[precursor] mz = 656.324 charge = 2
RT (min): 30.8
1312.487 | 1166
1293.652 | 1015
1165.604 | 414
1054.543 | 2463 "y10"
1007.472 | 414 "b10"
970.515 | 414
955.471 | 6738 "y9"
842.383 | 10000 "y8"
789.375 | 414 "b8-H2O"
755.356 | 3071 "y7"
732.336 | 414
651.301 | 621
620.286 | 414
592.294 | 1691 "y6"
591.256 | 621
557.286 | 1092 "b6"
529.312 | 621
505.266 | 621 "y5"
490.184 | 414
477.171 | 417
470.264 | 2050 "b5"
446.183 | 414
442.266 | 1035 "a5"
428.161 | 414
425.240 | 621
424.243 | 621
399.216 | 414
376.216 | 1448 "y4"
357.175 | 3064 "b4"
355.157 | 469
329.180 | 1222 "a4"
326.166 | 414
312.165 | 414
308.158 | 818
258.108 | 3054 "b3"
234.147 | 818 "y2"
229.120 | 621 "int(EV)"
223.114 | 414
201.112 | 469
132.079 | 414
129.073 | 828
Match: GAEVLSYSEAASK
How sure: secure, 99%
Competing matches: none in contention
Chemical formula: C56H90N14O22
Calculated mass: 1310.6354 Da
Explained intensity: 75%
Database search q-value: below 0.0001
Protein: Metalloreductase STEAP4 (Steap4, Q923B6)
Position in protein: 61-73
Measured neutral mass: 1310.633 Da
Stretches of unproven order: G1-E3, S12-K13

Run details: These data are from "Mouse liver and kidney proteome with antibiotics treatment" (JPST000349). Organism: Mus musculus. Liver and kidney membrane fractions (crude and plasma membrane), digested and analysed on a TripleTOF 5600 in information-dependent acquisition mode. Digestion protease: trypsin. Spectra were acquired on TripleTOF 5600.